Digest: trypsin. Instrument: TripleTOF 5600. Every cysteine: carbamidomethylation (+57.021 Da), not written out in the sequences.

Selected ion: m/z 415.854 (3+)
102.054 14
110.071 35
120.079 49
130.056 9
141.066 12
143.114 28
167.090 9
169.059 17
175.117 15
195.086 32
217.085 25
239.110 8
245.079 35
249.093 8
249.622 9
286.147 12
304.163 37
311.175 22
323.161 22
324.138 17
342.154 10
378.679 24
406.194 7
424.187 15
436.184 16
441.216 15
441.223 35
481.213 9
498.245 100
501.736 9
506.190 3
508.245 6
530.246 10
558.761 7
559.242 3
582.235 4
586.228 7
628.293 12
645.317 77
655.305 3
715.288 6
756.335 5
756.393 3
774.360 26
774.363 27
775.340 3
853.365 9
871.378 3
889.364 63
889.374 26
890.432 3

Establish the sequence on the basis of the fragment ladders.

The precursor ion (m/z 415.854, charge 3+) has a neutral mass of 1244.540 Da.

The y ions, taken from the C-terminus, build up from water plus a proton (19.018):
y1 175.117: +156.099 = R
y2 304.163: +129.046 = E
y3 441.223: +137.060 = H
y4 498.245: +57.022 = G
y5 645.317: +147.072 = F
y6 774.360: +129.043 = E
y7 889.374: +115.014 = D
Delta (MH+ - last y): 356.17 = an unresolved gap

Putting the steps together: <356.17>DEFGHER. This is not a full sequence.

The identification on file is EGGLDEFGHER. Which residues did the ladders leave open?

EGGL accounts for the 356.17 gap (calc. 356.170).
Whole peptide: calculated 1244.542 Da, measured 1244.540.

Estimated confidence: almost certain, 99%
Matched peaks:
mz,ion
175.12,y1
304.16,y2
441.22,y3
498.25,y4
249.62,y4²⁺
645.32,y5
323.16,y5²⁺
774.36,y6
889.37,y7
501.74,y8²⁺
530.25,y9²⁺
558.76,y10²⁺
286.15,y2-H2O
424.19,y3-NH3
481.21,y4-NH3
628.29,y5-NH3
756.34,y6-H2O
378.68,y6-H2O²⁺
871.38,y7-H2O
436.18,y7-H2O²⁺
169.06,b2-H2O
102.05,a1
217.09,int DE-CO
245.08,int DE
110.07,imm(H)
120.08,imm(F)